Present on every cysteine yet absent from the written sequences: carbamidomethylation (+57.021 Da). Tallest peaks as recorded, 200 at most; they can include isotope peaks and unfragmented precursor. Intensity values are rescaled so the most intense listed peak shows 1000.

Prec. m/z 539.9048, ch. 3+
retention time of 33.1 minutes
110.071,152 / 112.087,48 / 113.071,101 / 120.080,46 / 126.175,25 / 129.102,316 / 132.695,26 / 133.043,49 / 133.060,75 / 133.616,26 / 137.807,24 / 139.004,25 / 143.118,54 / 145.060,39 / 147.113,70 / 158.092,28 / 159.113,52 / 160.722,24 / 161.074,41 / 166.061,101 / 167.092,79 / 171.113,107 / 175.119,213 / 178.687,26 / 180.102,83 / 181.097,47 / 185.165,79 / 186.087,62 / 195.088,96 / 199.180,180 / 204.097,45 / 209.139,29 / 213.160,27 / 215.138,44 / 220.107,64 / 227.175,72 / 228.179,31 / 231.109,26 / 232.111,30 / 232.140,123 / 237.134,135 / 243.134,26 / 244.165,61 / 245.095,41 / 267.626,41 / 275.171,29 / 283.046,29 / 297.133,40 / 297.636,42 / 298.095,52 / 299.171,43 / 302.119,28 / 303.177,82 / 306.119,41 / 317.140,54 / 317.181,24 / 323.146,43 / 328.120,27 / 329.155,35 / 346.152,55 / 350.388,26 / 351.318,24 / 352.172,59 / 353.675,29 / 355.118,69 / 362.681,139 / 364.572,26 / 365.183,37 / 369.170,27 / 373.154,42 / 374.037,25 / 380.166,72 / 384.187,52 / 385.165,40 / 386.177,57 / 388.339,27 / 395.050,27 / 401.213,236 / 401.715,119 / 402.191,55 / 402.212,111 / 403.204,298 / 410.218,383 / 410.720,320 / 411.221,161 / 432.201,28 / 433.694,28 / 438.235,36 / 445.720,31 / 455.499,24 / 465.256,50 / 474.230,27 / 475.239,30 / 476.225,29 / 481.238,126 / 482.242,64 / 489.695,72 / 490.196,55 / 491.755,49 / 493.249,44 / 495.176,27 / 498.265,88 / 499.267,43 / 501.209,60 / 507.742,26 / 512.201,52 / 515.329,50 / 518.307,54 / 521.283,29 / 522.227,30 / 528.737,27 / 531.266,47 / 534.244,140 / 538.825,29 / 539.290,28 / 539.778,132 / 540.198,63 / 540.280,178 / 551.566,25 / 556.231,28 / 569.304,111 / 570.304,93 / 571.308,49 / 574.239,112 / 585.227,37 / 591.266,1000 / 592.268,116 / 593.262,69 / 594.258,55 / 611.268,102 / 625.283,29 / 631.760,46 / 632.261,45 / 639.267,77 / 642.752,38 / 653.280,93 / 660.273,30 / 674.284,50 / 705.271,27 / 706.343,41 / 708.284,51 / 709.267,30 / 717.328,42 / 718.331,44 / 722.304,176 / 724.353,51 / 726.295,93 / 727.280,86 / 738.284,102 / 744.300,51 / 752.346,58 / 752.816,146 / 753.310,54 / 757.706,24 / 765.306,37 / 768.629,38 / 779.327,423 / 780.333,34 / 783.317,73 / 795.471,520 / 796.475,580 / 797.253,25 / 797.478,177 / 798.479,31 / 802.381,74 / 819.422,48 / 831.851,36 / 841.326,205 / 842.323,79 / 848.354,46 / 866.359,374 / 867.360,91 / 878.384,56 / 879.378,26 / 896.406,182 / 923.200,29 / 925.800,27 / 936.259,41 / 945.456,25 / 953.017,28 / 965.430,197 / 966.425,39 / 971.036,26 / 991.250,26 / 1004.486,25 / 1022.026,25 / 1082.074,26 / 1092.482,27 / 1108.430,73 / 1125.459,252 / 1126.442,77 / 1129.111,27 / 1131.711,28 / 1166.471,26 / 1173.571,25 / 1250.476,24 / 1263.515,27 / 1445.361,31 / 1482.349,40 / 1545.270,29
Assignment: IGQGHCVSGMGMGRGN
How sure: 99%
Chemical formula: C62H104N24O21S3; Mass error: -2.7 ppm; Backbone bonds with an ion: 13 of 15; Protein's organism: Homo sapiens; Order not shown by the fragments: G13-G15
Assigned peaks: {"591.266": "y6+", "779.327": "y8+", "866.359": "y9+", "403.204": "y4+", "1125.459": "y11+", "965.430": "y10+", "896.406": "b9+", "722.304": "y7+", "110.071": "imm(H)", "752.816": "y15++", "534.244": "y5+", "592.268": "y6+ isotope", "574.239": "y6-NH3+", "171.113": "b2+", "653.280": "b6+", "867.360": "y9+ isotope", "133.060": "y1+", "1108.430": "y11-NH3+", "380.166": "int(GQGH)", "355.118": "int(GHC)", "752.346": "b7+", "386.177": "y4-NH3+", "878.384": "b9-H2O+", "402.191": "int(GMGR)", "143.118": "a2+", "724.353": "a7+", "744.300": "y15-NH3++", "465.256": "a5+", "133.043": "imm(C(cam))", "112.087": "imm(R-NH3)", "631.760": "y12++", "848.354": "y9-H2O+", "632.261": "y12++ isotope", "493.249": "b5+", "299.171": "b3+", "323.146": "int(QGH)", "267.626": "y5++", "966.425": "y10+ isotope", "329.155": "y3-NH3+", "780.333": "y8+ isotope", "660.273": "y13++", "475.239": "b5-H2O+", "476.225": "b5-NH3+", "625.283": "a6+"}

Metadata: The analysed material came from Homo sapiens. Fragmentation method: HCD.